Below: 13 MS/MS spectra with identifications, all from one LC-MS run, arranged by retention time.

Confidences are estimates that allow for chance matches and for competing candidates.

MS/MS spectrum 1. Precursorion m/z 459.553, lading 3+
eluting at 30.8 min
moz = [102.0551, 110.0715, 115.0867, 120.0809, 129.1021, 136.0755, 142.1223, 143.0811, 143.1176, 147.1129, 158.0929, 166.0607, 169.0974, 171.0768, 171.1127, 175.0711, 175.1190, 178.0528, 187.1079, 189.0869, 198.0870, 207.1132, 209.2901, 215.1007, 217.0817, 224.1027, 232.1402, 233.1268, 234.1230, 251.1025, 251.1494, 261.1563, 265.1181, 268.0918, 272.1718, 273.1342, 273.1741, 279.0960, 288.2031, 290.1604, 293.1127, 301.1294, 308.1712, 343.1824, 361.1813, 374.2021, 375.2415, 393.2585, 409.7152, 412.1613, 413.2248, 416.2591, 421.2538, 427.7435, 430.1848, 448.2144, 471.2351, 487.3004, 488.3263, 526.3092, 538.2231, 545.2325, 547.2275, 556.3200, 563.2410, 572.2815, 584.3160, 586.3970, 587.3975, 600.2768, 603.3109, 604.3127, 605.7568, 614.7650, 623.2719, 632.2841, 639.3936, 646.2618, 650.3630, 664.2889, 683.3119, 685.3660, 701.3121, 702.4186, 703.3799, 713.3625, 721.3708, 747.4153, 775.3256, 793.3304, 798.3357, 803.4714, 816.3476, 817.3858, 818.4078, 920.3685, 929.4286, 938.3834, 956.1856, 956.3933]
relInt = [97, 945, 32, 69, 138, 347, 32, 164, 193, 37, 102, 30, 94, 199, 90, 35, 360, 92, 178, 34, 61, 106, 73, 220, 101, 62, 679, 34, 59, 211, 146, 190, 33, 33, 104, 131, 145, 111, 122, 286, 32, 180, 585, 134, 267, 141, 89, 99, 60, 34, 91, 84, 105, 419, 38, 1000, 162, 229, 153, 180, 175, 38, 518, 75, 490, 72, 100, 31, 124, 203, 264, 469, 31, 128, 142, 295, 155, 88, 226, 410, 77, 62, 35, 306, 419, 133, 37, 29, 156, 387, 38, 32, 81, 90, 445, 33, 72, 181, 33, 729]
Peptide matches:
1. LGLHYETDSEGR (secure, 99%)
Calculated mass: 1375.6368 Da
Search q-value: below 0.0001
Order not fixed by the main ion series: none
Fragment annotation: 448.2144 -> y4, 110.0715 -> immonium H, 956.3933 -> y8, 232.1402 -> y2, 308.1712 -> internal GLH, 547.2275 -> y9^2, 563.2410 -> y5, 664.2889 -> y6, 793.3304 -> y7, 175.1190 -> y1, 136.0755 -> immonium Y, 632.2841 -> y11^2, 361.1813 -> y3, 143.1176 -> a2, 938.3834 -> y8-H2O, 301.1294 -> internal HY, 538.2231 -> y9-H2O^2, 471.2351 -> internal GLHY, 775.3256 -> y7-H2O, 251.1494 -> internal LH, 623.2719 -> y11-H2O^2, 713.3625 -> b6, 273.1342 -> internal HY-CO, 421.2538 -> b4, 158.0929 -> y1-NH3, 217.0817 -> internal TD, 584.3160 -> b5, 393.2585 -> a4, 102.0551 -> immonium E, 171.1127 -> b2, 556.3200 -> a5, 929.4286 -> b8, 685.3660 -> a6, 545.2325 -> y5-H2O, 189.0869 -> internal TD-CO, 265.1181 -> internal YE-CO, 293.1127 -> internal YE
Probably co-isolated: DGPYAQLR [z=2] - 288.2031 -> y2, 416.2591 -> y3, 487.3004 -> y4, 650.3630 -> y5, 747.4153 -> y6

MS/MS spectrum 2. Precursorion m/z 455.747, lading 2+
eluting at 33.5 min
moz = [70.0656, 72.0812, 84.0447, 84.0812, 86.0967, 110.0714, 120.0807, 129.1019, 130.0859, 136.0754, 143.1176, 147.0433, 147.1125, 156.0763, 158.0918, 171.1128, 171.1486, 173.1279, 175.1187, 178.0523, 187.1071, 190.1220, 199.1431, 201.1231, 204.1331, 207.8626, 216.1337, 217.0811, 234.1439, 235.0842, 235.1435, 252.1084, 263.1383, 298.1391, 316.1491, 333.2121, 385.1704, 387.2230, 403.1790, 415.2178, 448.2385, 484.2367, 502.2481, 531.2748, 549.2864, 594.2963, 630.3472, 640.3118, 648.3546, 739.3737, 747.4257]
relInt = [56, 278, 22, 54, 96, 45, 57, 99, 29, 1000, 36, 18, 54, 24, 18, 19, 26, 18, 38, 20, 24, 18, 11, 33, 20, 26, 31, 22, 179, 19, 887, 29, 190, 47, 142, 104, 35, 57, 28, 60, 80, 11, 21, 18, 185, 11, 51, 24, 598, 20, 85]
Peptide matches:
1. YVVTDVSK (secure, 99%)
Calculated mass: 909.4807 Da
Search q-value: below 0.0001
Order not fixed by the main ion series: none
Fragment annotation: 136.0754 -> immonium Y, 235.1435 -> a2, 648.3546 -> y6, 72.0812 -> immonium V, 263.1383 -> b2, 549.2864 -> y5, 234.1439 -> y2, 316.1491 -> internal VTD, 333.2121 -> y3, 129.1019 -> y1-H2O, 747.4257 -> y7, 448.2385 -> y4, 415.2178 -> internal VVTD, 84.0812 -> immonium K-NH3, 147.1125 -> y1, 630.3472 -> y6-H2O, 298.1391 -> internal VTD-H2O, 201.1231 -> internal VT, 216.1337 -> y2-H2O, 130.0859 -> y1-NH3, 403.1790 -> internal TDVS, 171.1486 -> internal VV-CO, 187.1071 -> internal VS, 217.0811 -> internal TD, 531.2748 -> y5-H2O, 173.1279 -> internal VT-CO, 199.1431 -> internal VV

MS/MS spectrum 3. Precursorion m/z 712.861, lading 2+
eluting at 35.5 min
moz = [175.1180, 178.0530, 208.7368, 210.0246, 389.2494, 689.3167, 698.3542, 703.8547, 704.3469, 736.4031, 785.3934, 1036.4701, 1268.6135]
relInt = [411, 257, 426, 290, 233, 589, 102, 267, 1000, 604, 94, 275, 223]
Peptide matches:
1. RGSSVSDFAEITR (probable, 90%)
Calculated mass: 1423.7056 Da
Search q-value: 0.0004
Order not fixed by the main ion series: G2-D7, F8-E10, I11-T12
Fragment annotation: 704.3469 -> prec-NH3^2, 736.4031 -> y6, 689.3167 -> b7, 175.1180 -> y1, 1036.4701 -> b10, 703.8547 -> prec-H2O^2, 389.2494 -> y3, 1268.6135 -> y12

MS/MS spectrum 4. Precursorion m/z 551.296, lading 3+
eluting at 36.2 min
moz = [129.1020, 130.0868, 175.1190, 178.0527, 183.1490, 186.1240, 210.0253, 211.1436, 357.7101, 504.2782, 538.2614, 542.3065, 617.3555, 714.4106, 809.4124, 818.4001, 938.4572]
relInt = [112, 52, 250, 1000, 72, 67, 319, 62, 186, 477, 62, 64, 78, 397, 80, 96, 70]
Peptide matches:
1. GTLEHTVAEPITVER (probable, 90%)
Calculated mass: 1650.8577 Da
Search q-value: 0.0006
Order not fixed by the main ion series: G1-H5, T6-A8, T12-E14
Fragment annotation: 504.2782 -> y4, 714.4106 -> y6, 175.1190 -> y1, 357.7101 -> y6^2, 809.4124 -> b8, 617.3555 -> y5, 183.1490 -> internal PI-CO, 938.4572 -> b9, 211.1436 -> internal PI, 538.2614 -> b5

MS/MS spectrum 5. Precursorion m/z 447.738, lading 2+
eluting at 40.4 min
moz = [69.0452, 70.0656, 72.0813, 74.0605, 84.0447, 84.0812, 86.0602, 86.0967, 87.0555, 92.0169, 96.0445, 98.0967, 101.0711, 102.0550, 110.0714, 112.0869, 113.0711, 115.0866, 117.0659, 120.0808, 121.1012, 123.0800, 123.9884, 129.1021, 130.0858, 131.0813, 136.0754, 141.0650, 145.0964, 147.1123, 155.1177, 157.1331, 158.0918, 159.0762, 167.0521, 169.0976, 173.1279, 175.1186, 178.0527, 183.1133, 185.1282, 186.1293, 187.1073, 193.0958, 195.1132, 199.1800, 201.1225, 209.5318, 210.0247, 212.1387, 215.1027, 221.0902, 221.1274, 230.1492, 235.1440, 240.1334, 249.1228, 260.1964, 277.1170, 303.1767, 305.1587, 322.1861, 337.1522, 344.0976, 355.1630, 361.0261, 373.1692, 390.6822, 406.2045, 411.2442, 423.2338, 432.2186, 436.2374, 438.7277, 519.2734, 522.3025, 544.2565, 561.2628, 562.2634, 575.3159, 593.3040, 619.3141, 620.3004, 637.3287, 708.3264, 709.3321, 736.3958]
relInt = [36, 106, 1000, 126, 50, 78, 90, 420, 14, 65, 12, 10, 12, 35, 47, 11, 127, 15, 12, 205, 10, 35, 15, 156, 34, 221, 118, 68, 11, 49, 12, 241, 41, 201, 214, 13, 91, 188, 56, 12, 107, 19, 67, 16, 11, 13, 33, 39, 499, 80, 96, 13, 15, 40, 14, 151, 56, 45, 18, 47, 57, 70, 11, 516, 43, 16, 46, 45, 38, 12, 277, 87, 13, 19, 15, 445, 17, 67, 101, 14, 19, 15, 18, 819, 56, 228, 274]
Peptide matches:
1. GTVDVTFR (secure, 99%)
Calculated mass: 893.4607 Da
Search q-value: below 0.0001
Order not fixed by the main ion series: G1-T2
Fragment annotation: 72.0813 -> immonium V, 637.3287 -> y5, 522.3025 -> y4, 423.2338 -> y3, 736.3958 -> y6, 131.0813 -> a2, 120.0808 -> immonium F, 159.0762 -> b2, 175.1186 -> y1, 240.1334 -> b3-H2O, 74.0605 -> immonium T, 215.1027 -> internal VD, 173.1279 -> internal TV-CO, 322.1861 -> y2, 141.0650 -> b2-H2O, 187.1073 -> internal VD-CO, 305.1587 -> y2-NH3, 249.1228 -> internal TF, 373.1692 -> b4, 355.1630 -> b4-H2O, 158.0918 -> y1-NH3, 230.1492 -> a3, 406.2045 -> y3-NH3, 201.1225 -> internal TV, 438.7277 -> prec-H2O^2, 620.3004 -> y5-NH3, 221.1274 -> internal TF-CO, 619.3141 -> y5-H2O, 183.1133 -> internal TV-H2O, 112.0869 -> immonium R-NH3

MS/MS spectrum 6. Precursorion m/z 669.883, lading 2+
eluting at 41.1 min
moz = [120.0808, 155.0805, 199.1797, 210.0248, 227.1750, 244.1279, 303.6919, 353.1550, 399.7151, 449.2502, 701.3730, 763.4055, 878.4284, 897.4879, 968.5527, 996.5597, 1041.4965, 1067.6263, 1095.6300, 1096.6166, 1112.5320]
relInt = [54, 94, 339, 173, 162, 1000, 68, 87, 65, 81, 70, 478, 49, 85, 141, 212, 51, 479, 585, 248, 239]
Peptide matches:
1. TFRPAGAPVVVPGA (probable, 90%)
Calculated mass: 1337.7456 Da
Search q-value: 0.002
Order not fixed by the main ion series: T1-A7, P12-A14
Fragment annotation: 244.1279 -> y3, 1095.6300 -> b11, 1067.6263 -> a11, 996.5597 -> b10, 155.0805 -> internal PG, 897.4879 -> b9, 449.2502 -> b9^2, 701.3730 -> b7, 399.7151 -> b8^2, 120.0808 -> immonium F
Probably co-isolated: LIAYDPYVSAAR [z=2] - 227.1750 -> b2, 763.4055 -> y7, 878.4284 -> y8, 1041.4965 -> y9, 1112.5320 -> y10

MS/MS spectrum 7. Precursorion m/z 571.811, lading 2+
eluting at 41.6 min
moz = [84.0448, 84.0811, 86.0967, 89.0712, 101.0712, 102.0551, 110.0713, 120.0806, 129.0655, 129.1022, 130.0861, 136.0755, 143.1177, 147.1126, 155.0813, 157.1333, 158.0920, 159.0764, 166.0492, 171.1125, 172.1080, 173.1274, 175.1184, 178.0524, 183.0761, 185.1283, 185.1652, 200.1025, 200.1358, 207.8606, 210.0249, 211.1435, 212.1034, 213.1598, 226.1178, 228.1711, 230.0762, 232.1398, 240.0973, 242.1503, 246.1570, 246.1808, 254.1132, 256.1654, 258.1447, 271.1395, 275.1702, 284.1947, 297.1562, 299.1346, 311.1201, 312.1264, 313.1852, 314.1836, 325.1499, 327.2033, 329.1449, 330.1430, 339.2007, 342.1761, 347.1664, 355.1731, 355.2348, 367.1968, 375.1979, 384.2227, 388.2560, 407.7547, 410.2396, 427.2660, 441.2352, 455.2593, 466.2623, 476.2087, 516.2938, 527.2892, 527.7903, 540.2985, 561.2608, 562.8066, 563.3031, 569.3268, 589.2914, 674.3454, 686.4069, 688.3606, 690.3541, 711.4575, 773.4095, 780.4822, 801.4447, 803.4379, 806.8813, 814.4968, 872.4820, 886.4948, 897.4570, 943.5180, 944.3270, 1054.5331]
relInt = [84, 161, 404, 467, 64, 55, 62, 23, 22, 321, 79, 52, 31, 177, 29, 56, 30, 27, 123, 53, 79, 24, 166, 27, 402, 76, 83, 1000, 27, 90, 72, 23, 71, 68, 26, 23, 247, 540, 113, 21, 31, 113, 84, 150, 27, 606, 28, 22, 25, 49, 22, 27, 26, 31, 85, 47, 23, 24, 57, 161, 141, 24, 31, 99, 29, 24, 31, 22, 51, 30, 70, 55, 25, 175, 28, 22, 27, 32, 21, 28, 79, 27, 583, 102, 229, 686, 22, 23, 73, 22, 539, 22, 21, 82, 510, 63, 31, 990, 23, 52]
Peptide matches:
1. AQAALVLEDGR (secure, 99%)
Calculated mass: 1141.6091 Da
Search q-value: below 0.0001
Order not fixed by the main ion series: A1-Q2
Fragment annotation: 200.1025 -> b2, 943.5180 -> y9, 688.3606 -> y6, 271.1395 -> b3, 589.2914 -> y5, 232.1398 -> y2, 801.4447 -> y7, 872.4820 -> y8, 86.0967 -> immonium L/I, 183.0761 -> b2-NH3, 476.2087 -> y4, 175.1184 -> y1, 342.1761 -> b4, 256.1654 -> internal AAL, 347.1664 -> y3, 325.1499 -> b4-NH3, 84.0448 -> immonium E-H2O, 254.1132 -> b3-NH3, 185.1652 -> internal LV-CO, 172.1080 -> a2, 185.1283 -> internal AL, 213.1598 -> internal LV, 101.0712 -> immonium Q, 157.1333 -> internal AL-CO, 102.0551 -> immonium E, 455.2593 -> b5, 314.1836 -> a4, 355.2348 -> internal AALV, 427.2660 -> a5, 158.0920 -> y1-NH3, 562.8066 -> prec-H2O^2, 527.7903 -> y10-H2O^2 iso1, 330.1430 -> y3-NH3, 384.2227 -> internal QAAL, 284.1947 -> internal ALV, 527.2892 -> y10-H2O^2

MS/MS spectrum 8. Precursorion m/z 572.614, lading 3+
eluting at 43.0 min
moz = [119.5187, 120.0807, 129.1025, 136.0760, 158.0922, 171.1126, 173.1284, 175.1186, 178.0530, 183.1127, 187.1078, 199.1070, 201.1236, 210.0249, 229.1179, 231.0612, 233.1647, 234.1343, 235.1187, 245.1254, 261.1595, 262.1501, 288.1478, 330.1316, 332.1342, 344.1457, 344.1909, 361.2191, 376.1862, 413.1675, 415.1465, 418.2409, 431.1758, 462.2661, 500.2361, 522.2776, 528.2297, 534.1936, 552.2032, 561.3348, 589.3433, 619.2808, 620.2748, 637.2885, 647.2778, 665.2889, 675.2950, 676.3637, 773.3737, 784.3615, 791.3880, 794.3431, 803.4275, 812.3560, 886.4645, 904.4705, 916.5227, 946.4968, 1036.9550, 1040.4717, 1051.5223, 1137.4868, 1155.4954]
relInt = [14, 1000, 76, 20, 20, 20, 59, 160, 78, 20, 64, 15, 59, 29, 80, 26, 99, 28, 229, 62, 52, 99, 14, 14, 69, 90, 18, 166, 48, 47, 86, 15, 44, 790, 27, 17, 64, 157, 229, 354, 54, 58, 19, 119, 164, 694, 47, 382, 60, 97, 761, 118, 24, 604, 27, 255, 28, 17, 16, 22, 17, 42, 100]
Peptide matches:
1. HPDSDIFLDDVTVSR (secure, 99%)
Calculated mass: 1714.8162 Da
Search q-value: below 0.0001
Order not fixed by the main ion series: H1-P2, D3-D5
Fragment annotation: 120.0807 -> immonium F, 462.2661 -> y4, 791.3880 -> y7, 665.2889 -> b6, 812.3560 -> b7, 676.3637 -> y6, 561.3348 -> y5, 904.4705 -> y8, 552.2032 -> b5, 235.1187 -> b2, 361.2191 -> y3, 647.2778 -> b6-H2O, 175.1186 -> y1, 534.1936 -> b5-H2O, 637.2885 -> a6, 794.3431 -> b7-H2O, 1155.4954 -> b10, 262.1501 -> y2, 233.1647 -> internal IF-CO, 784.3615 -> a7, 344.1457 -> internal LDD, 415.1465 -> internal PDSD, 229.1179 -> internal DI, 332.1342 -> b3-H2O, 187.1078 -> internal VS, 528.2297 -> internal PDSDI, 245.1254 -> y2-NH3, 773.3737 -> y7-H2O, 201.1236 -> internal VT, 173.1284 -> internal VT-CO, 261.1595 -> internal IF, 376.1862 -> internal DIF, 675.2950 -> internal PDSDIF, 431.1758 -> internal DSDI, 1137.4868 -> b10-H2O, 886.4645 -> y8-H2O, 231.0612 -> internal DD, 1040.4717 -> b9, 158.0922 -> y1-NH3, 183.1127 -> internal VT-H2O, 344.1909 -> y3-NH3, 330.1316 -> internal DDV

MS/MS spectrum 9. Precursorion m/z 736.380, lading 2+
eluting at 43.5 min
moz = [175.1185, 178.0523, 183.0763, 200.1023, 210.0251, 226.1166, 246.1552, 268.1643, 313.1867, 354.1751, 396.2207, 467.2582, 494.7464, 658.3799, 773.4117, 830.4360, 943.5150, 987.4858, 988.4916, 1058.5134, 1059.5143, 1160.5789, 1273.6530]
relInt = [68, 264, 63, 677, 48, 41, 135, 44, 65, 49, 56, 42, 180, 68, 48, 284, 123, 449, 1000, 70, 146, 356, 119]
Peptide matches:
1. AQITAPGPFEGLDR (probable, 90%)
Calculated mass: 1470.7467 Da
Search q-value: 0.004
Order not fixed by the main ion series: A1-Q2, P6-D13
Fragment annotation: 200.1023 -> b2, 987.4858 -> y9, 1058.5134 -> y10, 175.1185 -> y1, 313.1867 -> b3, 183.0763 -> b2-NH3, 396.2207 -> b4-H2O, 467.2582 -> b5-H2O, 226.1166 -> internal APG

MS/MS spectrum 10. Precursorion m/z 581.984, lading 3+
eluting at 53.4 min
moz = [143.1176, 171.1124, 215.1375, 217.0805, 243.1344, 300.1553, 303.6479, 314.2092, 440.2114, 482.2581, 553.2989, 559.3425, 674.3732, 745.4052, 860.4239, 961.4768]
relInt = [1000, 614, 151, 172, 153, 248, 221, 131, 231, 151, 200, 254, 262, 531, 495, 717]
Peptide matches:
1. AVEILSAVTDADLDALK (probable, 90%)
Calculated mass: 1742.9302 Da
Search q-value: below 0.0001
Order not fixed by the main ion series: A1-V2, I4-V8, L13-K17
Fragment annotation: 143.1176 -> a2, 961.4768 -> y9, 171.1124 -> b2, 745.4052 -> y7, 860.4239 -> y8, 674.3732 -> y6, 559.3425 -> y5, 300.1553 -> b3, 217.0805 -> internal TD, 243.1344 -> internal EI, 215.1375 -> internal EI-CO, 314.2092 -> y3-NH3

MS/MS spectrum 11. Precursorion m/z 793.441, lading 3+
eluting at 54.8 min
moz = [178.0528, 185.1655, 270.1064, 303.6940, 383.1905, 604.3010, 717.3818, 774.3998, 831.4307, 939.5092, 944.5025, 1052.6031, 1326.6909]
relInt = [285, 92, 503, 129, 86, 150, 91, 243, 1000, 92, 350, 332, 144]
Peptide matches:
1. VITQLQAGQLPGDLLGGITEAAGR (probable, 90%)
Calculated mass: 2377.2965 Da
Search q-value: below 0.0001
Order not fixed by the main ion series: V1-Q9, P11-L14, T19-R24
Fragment annotation: 831.4307 -> y9, 270.1064 -> internal PGD, 944.5025 -> y10, 1052.6031 -> b10, 774.3998 -> y8, 604.3010 -> y6, 1326.6909 -> y14, 185.1655 -> a2, 939.5092 -> b9, 717.3818 -> y7, 383.1905 -> internal LPGD

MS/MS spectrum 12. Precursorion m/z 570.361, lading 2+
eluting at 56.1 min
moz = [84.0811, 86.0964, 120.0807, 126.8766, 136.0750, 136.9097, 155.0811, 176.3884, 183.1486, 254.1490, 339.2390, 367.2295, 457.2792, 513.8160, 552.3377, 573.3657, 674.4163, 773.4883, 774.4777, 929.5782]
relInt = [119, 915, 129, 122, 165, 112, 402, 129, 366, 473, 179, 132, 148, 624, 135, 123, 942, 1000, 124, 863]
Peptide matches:
1. LPGVVTATLLR (secure, 99%)
Calculated mass: 1138.7074 Da
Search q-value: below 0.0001
Order not fixed by the main ion series: G3-V4, A7-R11
Fragment annotation: 773.4883 -> y7, 674.4163 -> y6, 86.0964 -> immonium L/I, 929.5782 -> y9, 513.8160 -> y10^2, 254.1490 -> internal PGV, 155.0811 -> internal PG, 183.1486 -> a2, 339.2390 -> a4, 367.2295 -> b4, 573.3657 -> y5

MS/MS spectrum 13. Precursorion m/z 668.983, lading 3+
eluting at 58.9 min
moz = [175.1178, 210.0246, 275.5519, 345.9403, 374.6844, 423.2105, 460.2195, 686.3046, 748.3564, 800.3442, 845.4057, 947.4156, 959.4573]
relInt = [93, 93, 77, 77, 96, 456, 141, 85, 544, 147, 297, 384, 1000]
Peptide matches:
1. YAQHWNFVGGPPEEFAR (probable, 90%)
Calculated mass: 2003.9278 Da
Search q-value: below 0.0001
Order not fixed by the main ion series: Y1-W5, P12-A16
Fragment annotation: 959.4573 -> y9, 748.3564 -> y6, 423.2105 -> y7^2, 947.4156 -> b7, 845.4057 -> y7, 800.3442 -> b6, 374.6844 -> y6^2, 175.1178 -> y1, 686.3046 -> b5

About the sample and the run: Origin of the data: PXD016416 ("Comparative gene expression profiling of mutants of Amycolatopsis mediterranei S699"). Taxon: Amycolatopsis mediterranei S699. Proteome profiling compares wild type Amycolatopsis mediterranei S699 with the mutant DCO#34, which produces 24-desmethylrifamycin B, at 42 h and 96 h of growth to study how rifamycin and its analog are made. A strain that does not produce the analog serves as negative control. Sample conditions: material: cells. Protease used: trypsin. Source instrument: Q Exactive.